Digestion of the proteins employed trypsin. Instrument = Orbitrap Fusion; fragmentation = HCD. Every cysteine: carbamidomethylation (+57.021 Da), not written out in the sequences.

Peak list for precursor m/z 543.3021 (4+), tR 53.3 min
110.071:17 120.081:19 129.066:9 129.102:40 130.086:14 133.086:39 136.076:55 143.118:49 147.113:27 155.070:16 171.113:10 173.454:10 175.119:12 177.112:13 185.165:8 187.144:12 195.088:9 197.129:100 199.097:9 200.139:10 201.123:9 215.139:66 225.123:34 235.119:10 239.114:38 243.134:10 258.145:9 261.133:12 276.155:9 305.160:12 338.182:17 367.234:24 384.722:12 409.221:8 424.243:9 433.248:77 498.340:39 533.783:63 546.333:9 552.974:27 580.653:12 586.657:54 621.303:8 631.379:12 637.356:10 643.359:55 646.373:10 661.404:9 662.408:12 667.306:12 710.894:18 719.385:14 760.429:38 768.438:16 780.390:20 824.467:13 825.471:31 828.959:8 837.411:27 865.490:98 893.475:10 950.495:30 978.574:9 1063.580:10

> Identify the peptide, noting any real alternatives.
1) ELGITHVEAELLPHQKVEK, secure

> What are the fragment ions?
147.113,y1+ +K
276.155,y2+ +E
631.379,y5+ +QKV
768.438,y6+ +H
384.722,y6++
865.490,y7+ +P
433.248,y7++
978.574,y8+ +L
546.333,y9++ +L
646.373,y11++ +AE
710.894,y12++ +E
760.429,y13++ +V
828.959,y14++ +H
552.974,y14+++
586.657,y15+++ +T
643.359,y17+++ +GI
243.134,b2+ +EL
950.495,b9+
129.102,y1-H2O+
130.086,y1-NH3+
258.145,y2-H2O+
424.243,y7-H2O++
225.123,b2-H2O+
215.139,a2+
143.118,int. LG-CO
171.113,int. LG
235.119,int. PH
239.114,int. TH
338.182,int. THV
409.221,int. GITH
719.385,int. PHQKVE
110.071,Imm-H

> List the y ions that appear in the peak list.
y1, y2, y5, y6, y7, y8, y9, y11, y12, y13, y14, y15 and y17.

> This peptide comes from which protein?
P-type Zn(2+) transporter (cadA, A0A2D3WD32, Sulfurospirillum cavolei), residues 515 to 533; it is shared, with other genes numbering 1.

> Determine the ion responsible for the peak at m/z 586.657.
The peak at m/z 586.657 is y15+++: the last 15 residues (THVEAELLPHQKVEK), charge 3+.